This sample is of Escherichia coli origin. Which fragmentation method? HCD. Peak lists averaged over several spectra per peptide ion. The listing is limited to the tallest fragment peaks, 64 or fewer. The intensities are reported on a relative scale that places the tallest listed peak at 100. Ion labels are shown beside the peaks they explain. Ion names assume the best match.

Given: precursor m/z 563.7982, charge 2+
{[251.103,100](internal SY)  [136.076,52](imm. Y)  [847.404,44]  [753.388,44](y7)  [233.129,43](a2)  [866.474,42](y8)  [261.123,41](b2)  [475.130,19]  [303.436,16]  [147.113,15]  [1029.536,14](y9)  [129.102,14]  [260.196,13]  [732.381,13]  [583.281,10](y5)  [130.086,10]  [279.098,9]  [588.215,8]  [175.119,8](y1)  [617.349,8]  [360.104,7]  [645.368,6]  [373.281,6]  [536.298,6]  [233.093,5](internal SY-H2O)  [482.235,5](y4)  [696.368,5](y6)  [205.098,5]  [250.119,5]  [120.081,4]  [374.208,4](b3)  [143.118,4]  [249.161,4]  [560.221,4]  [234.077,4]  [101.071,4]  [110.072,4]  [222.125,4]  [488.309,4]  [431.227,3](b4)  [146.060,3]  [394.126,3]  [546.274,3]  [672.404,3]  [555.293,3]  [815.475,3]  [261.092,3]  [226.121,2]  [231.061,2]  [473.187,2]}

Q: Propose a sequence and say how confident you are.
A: PYIGLTGSYR
Confidence: 0.99

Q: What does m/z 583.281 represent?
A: m/z 583.281 is due to y5, that is, the last 5 residues (TGSYR), charge 1+.